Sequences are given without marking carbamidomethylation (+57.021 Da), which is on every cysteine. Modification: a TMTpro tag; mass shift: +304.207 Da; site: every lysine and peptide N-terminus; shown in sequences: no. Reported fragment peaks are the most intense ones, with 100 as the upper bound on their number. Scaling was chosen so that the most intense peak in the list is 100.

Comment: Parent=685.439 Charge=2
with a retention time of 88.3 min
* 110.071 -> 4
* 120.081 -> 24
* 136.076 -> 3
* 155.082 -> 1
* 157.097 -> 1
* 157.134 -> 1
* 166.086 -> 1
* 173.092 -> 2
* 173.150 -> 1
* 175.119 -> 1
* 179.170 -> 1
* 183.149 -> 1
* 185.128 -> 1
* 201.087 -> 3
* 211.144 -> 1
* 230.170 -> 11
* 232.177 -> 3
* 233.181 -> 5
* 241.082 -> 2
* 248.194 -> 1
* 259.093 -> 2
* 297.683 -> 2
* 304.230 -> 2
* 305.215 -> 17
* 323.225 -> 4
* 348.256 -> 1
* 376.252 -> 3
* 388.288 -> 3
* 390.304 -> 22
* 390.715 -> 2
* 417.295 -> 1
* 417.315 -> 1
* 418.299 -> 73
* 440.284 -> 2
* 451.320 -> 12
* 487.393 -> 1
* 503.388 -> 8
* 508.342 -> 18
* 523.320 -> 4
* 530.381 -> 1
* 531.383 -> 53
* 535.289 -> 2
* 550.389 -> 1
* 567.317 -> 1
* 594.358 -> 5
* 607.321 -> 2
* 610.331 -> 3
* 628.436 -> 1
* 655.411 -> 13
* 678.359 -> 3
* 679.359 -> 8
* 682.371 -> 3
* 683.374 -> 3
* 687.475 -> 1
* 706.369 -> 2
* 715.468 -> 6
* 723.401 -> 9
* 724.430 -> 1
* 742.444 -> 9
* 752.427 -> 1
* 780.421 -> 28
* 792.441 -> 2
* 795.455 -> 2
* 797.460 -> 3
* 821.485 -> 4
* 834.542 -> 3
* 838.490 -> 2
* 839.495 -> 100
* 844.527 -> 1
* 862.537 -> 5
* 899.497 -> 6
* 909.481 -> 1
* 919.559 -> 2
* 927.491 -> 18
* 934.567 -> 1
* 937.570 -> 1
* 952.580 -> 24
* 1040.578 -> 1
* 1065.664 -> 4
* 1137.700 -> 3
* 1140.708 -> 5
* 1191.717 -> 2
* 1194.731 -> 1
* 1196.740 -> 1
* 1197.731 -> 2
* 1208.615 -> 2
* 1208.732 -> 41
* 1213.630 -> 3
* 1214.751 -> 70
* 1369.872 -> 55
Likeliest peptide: LLPSFGK (confident, 99%)
Formula: C53[13C]14H110N10[15N]4O15
Calculated mass: 1368.8626 Da
Bonds covered: 6 of 6
Neutral mass: 1368.863 Da
Order taken from the database: none
Ions assigned: 120.081 (immonium F) | 183.149 (LP-CO internal) | 211.144 (LP internal) | 305.215 (cleaved tag) | 390.304 (a1) | 418.299 (b1) | 451.320 (y1) | 503.388 (a2) | 508.342 (y2) | 531.383 (b2) | 628.436 (b3) | 655.411 (y3) | 687.475 (a4) | 715.468 (b4) | 724.430 (y4-H2O) | 742.444 (y4) | 821.485 (y5-H2O) | 834.542 (a5) | 839.495 (y5) | 844.527 (b5-H2O) | 862.537 (b5) | 919.559 (b6) | 934.567 (y6-H2O) | 952.580 (y6) | 1369.872 (p)

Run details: This one is from Rattus norvegicus. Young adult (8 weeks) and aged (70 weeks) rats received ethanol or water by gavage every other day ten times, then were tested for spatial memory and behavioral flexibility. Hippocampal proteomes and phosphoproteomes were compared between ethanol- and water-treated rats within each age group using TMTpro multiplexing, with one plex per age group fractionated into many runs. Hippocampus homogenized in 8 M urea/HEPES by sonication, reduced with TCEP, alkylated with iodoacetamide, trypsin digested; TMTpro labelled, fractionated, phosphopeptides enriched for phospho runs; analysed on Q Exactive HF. Sample conditions: material: hippocampus; time: young adult (8 weeks old at start); tmt mix: ethanol gavage and water gavage rats; fraction: 2. Digest: trypsin. Source instrument: Q Exactive HF.